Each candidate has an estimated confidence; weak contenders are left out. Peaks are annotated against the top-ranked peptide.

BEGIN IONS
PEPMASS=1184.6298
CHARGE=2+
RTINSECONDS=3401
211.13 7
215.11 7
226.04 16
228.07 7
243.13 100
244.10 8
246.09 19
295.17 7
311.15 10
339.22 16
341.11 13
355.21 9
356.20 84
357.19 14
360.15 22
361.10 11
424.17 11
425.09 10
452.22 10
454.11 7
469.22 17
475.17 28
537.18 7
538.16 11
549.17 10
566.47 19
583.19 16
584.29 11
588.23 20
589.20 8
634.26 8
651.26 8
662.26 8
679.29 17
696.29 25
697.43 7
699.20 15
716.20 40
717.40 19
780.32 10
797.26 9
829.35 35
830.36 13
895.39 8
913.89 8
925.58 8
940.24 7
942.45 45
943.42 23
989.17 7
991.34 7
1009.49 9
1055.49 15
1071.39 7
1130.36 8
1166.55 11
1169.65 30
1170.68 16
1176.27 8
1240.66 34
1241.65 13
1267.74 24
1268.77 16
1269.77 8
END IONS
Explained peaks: y2 +AR (246.09) | y3 +N (360.15) | y4 +D (475.17) | y5 +I (588.23) | y6 +Q (716.20) | y7 +L (829.35) | y8 +L (942.45) | y9 +I (1055.49) | y10 +N (1169.65) | y11 +A (1240.66) | b2 +NQ (243.13) | b3 +I (356.20) | b4 +L (469.22) | b5 +N (583.19) | b6 +L (696.29) | b7 +T (797.26) | y2-H2O (228.07) | y6-NH3 (699.20) | b2-NH3 (226.04) | b3-NH3 (339.22) | b4-NH3 (452.22) | b6-NH3 (679.29) | b7-NH3 (780.32) | a2 (215.11) | b3+i (357.19) | y5+i (589.20) | b6+i (697.43) | y6+i (717.40) | y7+i (830.36) | y8+i (943.42) | y10+i (1170.68) | y11+i (1241.65)
Interpretation: NQILNLTTDN(+0.98)ANILLQIDNAR, 0.50; NQILNLTTDNAN(+0.98)ILLQIDNAR, 0.30; NQILN(+0.98)LTTDNANILLQIDNAR, 0.05
Protein's organism: Homo sapiens

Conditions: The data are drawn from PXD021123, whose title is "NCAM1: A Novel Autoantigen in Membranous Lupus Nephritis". The biological source of the sample is Homo sapiens. Digestion was done with trypsin. Measurements were performed with Orbitrap Fusion Lumos as the instrument. Fragments were measured at unit resolution, so match them within 0.5 m/z.